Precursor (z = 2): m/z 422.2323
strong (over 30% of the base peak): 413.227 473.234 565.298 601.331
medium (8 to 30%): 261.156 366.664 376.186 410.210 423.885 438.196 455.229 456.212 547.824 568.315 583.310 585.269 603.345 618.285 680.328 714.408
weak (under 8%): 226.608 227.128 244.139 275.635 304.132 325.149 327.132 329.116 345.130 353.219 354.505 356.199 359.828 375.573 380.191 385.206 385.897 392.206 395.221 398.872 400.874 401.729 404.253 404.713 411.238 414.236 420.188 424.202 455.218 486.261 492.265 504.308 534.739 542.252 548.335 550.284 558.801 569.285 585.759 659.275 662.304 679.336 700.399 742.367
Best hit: ELKPDNK
Assignment confidence: very high
PTMs: none
Formula: C36H62N10O13
Precursor error: +0.3 ppm
Share of listed intensity explained: 52%
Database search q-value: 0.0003
Observed mass: 842.450 Da
What each peak is: y2 (261.156), PDN internal (327.132), b3-H2O (353.219), y3 (376.186), precursor-H2O 2+ (413.227), y4-H2O (455.229), y4-NH3 (456.212), y4 (473.234), b5-H2O (565.298), b5 (583.310), y5 (601.331), b6-H2O (679.336), b6-NH3 (680.328), y6 (714.408)

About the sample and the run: Taxonomy: Phocaeicola dorei CL02T00C15. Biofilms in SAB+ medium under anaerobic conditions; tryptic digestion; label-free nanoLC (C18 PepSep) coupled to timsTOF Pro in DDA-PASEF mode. Cleaved with trypsin. For these measurements the instrument was timsTOF Pro.